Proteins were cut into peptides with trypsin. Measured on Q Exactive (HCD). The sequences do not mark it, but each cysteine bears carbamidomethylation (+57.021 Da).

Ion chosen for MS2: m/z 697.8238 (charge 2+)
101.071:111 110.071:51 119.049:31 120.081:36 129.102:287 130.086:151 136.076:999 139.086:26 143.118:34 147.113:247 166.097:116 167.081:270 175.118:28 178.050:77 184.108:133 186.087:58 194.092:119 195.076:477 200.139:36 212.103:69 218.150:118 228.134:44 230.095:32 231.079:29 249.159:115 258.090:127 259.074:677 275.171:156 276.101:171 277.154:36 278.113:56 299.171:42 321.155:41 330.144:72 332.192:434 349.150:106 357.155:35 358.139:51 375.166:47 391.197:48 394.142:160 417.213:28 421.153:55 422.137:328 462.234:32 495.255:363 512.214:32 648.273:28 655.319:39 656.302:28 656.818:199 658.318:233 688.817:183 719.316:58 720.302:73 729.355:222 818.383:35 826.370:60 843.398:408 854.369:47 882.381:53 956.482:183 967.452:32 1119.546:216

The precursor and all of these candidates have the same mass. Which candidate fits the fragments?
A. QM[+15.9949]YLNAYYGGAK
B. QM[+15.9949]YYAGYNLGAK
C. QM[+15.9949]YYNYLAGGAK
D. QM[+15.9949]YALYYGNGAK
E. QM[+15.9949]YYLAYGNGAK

Answer: A
Count the b and y ions that match: 11 for A, 6 for B, 7 for C, 6 for D and 6 for E.

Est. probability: 99%
Assigned peaks: y1 147.11 | y2 218.15 | y3 275.17 | y4 332.19 | y5 495.26 | y6 658.32 | y7 729.36 | y8 843.40 | y9 956.48 | y10 1119.55 | b2 276.10 | y1-18 129.10 | y1-17 130.09 | y2-18 200.14 | y8-17 826.37 | b2-64 212.10 | b2-18 258.09 | b2-17 259.07 | b3-64 375.17 | b3-18 421.15 | b3-17 422.14 | b5-18 648.27 | b6-18 719.32 | b6-17 720.30 | b7-18 882.38 | a1 101.07 | precursor-18^2 688.82 | internal-NA 186.09 | internal-LN 228.13 | internal-YL-28 249.16 | internal-YL 277.15 | internal-YGG 278.11 | internal-LNA 299.17 | internal-NAY 349.15 | internal-YLN 391.20 | internal-YLNA 462.23 | internal-NAYY 512.21 | immonium Y 136.08